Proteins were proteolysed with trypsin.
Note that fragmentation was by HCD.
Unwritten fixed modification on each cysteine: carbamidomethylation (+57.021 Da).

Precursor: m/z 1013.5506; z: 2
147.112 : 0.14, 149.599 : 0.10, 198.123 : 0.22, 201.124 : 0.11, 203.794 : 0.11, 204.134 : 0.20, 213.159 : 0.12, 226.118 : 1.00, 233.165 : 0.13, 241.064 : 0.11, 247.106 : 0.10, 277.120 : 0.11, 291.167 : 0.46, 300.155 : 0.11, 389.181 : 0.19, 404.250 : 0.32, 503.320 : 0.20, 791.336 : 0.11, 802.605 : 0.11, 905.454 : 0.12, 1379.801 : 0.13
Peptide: FLPQYTDADFILVVLSGK - 90%
Elemental formula: C97H148N20O27
Calculated mass: 2025.0823 Da
Error: +2.2 ppm
Matched intensity: 39%
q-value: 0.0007
Termini: one end was not made by the enzyme
Peak assignments: 147.11 y(1); 204.13 y(2); 291.17 y(3); 404.25 y(4); 503.32 y(5); 233.17 a(2); 389.18 internal PQY